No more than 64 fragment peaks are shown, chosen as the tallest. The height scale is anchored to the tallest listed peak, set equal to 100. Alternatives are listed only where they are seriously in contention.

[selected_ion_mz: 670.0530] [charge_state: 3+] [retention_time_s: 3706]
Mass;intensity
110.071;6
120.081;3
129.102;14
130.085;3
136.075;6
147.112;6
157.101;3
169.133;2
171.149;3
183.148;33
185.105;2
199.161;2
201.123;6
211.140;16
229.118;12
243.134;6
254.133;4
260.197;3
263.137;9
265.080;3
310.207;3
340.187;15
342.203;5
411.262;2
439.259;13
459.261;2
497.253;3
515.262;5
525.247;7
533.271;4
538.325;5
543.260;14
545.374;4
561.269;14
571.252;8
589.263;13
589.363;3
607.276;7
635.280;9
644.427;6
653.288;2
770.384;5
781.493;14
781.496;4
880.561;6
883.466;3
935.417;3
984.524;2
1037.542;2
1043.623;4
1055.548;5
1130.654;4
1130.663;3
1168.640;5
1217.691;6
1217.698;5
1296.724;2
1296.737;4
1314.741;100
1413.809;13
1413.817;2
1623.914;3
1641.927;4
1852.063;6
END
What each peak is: H immonium (110.071), a2 (129.102), y1-NH3 (130.085), Y immonium (136.075), y1 (147.112), int(EV-CO) (201.123), int(EV) (229.118), int(IE) (243.134), y2 (260.197), int(YV) (263.137), int(PIE) (340.187), int(IEV) (342.203), int(PIEVV) (538.325), y6 (644.427), y7 (781.493), y8 (880.561), y9 (1043.623), y10 (1130.654), y11 (1217.691), y12-H2O (1296.737), y12 (1314.741), y13 (1413.809), y15-H2O (1623.914), y15 (1641.927), y17 (1852.063)
Proposed peptides:
  GVPIEVVPSSYVHVLTALK [very high]
PTMs: none; Molecular formula: C94H154N22O26; Calculated monoisotopic mass: 2007.1405 Da; Backbone bonds with an ion: 12 of 18; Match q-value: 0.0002; Measured neutral mass: 2007.137 Da; Residues whose order the peaks leave open: G1-V2, P3-I4, E5-V6, V14-A17

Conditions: The protein sample was treated with trypsin for digestion.